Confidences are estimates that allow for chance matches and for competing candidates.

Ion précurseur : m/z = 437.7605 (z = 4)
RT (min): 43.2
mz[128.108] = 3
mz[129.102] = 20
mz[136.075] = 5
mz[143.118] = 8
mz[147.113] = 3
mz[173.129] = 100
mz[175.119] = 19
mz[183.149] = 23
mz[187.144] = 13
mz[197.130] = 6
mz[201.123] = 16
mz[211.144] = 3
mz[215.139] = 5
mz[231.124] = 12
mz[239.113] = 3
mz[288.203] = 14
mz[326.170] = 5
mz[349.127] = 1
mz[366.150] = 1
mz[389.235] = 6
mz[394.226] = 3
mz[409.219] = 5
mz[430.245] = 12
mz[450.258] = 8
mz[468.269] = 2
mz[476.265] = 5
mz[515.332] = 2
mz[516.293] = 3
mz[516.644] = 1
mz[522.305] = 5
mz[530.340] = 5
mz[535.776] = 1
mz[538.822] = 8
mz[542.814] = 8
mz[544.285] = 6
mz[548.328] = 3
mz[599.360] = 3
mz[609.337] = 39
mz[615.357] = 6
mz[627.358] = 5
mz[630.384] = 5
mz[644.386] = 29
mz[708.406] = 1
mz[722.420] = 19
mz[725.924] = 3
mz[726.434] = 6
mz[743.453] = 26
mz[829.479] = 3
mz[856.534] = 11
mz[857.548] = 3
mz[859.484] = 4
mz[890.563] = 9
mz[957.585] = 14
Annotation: y1 147.11; y4 530.34; y5 644.39; y6 743.45; y7 856.53; y8 957.59; y12++ 725.92; y13+++ 516.64; b2 201.12; y1-H2O 129.10; y5-NH3 627.36; y9-H2O++ 538.82; a2 173.13; LP-CO internal 183.15; TL-CO internal 187.14; TL-H2O internal 197.13; LP internal 211.14; TL internal 215.14; HT internal 239.11; PLD internal 326.17
Top candidate: SLPLDKHTLVNNLRK
Posterior probability: 0.99
Elemental formula: C77H134N24O22 | Precursor error: +1.4 ppm | Neutral mass: 1747.013 Da

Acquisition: Species of origin: Arabidopsis thaliana. Recorded for this sample: strain: Col-0; material: roots; treatment: naphthyl acetic acid; dose: 5 µM; time: 3 days after treatment (17 days growth); medium: 0.3x Murashige and Skoog, 1% sucrose, liquid; extract: anti-GFP co-immunoprecipitation of crosslinked microsomes. Cleavage enzyme: trypsin. Measurements were performed with Q Exactive as the instrument.